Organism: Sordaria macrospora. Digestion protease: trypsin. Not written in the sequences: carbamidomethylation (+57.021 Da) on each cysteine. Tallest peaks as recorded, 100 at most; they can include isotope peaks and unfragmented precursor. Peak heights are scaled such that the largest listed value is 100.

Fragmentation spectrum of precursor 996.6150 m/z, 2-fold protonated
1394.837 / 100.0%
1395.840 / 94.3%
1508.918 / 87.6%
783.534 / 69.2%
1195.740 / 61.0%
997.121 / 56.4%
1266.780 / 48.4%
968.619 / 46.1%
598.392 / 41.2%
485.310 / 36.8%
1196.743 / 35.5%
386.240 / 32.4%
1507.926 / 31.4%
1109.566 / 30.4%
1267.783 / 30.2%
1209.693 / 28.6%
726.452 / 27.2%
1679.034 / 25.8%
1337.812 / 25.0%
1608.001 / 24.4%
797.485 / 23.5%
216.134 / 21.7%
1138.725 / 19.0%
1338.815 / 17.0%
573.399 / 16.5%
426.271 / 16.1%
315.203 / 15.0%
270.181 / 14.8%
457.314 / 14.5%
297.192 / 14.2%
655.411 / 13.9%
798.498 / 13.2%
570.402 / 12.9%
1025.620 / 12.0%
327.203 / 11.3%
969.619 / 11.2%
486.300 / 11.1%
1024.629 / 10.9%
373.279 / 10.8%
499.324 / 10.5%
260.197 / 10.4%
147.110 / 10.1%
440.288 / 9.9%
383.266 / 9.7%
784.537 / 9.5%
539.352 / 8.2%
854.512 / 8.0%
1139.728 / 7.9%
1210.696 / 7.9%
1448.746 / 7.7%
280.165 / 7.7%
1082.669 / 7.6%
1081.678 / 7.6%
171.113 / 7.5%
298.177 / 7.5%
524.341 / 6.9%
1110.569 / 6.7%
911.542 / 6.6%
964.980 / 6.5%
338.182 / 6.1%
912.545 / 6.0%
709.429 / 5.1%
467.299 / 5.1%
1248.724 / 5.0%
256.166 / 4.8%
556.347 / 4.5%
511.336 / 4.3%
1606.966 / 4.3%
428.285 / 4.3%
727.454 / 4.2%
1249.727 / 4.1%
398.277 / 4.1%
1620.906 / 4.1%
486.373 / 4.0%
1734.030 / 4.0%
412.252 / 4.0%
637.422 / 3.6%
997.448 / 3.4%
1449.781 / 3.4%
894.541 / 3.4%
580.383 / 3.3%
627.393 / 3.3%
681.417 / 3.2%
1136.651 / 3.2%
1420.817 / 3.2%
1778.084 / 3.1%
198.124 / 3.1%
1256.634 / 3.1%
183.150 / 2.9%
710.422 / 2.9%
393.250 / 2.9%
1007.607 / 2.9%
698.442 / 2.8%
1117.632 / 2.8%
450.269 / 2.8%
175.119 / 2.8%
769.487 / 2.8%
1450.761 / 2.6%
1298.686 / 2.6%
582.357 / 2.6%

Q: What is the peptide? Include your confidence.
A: SKVAVLGAAGGIGQPLSLLLK
Estimated confidence: 99%

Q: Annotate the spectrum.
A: 1394.837 y15, 1395.840 y15 13C, 783.534 y7, 1195.740 y12, 1266.780 y13, 968.619 y9, 598.392 b6, 485.310 b5, 1196.743 y12 13C, 386.240 b4, 1507.926 y16, 1267.783 y13 13C, 1209.693 b14, 726.452 b8, 1337.812 y14, 797.485 b9, 216.134 b2, 1138.725 y11, 1338.815 y14 13C, 573.399 y5, 315.203 b3, 270.181 internal-VAV, 457.314 a5, 297.192 b3-H2O, 655.411 b7, 570.402 a6, 969.619 y9 13C, 1024.629 b12, 373.279 y3, 260.197 y2, 147.110 y1, 383.266 internal-VAVL, 784.537 y7 13C, 854.512 b10, 1139.728 y11 13C, 1210.696 b14 13C, 1081.678 y10, 171.113 internal-VA, 298.177 b3-NH3, 524.341 internal-PLSLL, 911.542 b11, 912.545 b11 13C, 709.429 b8-NH3, 467.299 b5-H2O, 1606.966 y17, 727.454 b8 13C, 398.277 internal-KVAV, 486.373 y4, 580.383 b6-H2O, 198.124 b2-H2O, 710.422 b16++, 1007.607 b12-NH3